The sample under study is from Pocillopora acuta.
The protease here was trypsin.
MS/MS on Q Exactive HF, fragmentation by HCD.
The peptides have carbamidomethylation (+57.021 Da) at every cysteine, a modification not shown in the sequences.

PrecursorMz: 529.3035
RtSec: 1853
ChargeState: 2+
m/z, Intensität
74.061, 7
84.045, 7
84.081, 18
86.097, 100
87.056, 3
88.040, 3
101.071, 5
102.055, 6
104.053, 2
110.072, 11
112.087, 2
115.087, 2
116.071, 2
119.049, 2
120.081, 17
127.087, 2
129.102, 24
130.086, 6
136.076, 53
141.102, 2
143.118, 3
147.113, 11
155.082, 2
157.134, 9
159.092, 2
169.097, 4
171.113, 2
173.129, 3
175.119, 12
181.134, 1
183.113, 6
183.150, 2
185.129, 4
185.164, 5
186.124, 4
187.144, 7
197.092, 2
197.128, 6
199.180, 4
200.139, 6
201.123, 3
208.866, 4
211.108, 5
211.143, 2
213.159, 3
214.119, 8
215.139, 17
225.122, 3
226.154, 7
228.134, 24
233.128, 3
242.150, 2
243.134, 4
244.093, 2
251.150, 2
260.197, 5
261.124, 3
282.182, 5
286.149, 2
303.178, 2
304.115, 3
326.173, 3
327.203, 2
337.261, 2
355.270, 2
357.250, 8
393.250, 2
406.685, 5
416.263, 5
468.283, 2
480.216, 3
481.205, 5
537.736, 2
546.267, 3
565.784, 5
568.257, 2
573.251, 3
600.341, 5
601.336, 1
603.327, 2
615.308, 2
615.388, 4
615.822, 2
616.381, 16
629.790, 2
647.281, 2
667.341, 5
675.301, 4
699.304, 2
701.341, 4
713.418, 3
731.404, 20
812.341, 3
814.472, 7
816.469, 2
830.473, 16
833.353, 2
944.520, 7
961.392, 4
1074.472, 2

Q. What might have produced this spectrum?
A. LNVDSIIQR - 99%

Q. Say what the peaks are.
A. 175.119: y1 | 303.178: y2 | 416.263: y3 | 616.381: y5 | 731.404: y6 | 830.473: y7 | 944.520: y8 | 228.134: b2 | 327.203: b3 | 286.149: y2-NH3 | 211.108: b2-NH3 | 200.139: a2 | 84.045: immonium Q-NH3 | 86.097: immonium L/I | 87.056: immonium N | 88.040: immonium D | 101.071: immonium Q | 112.087: immonium R-NH3

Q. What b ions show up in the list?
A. b2 and b3.

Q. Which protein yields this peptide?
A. Serine/threonine-protein phosphatase (pdam_00003687, A0A3M6UEC5, Pocillopora damicornis), residues 7 to 15.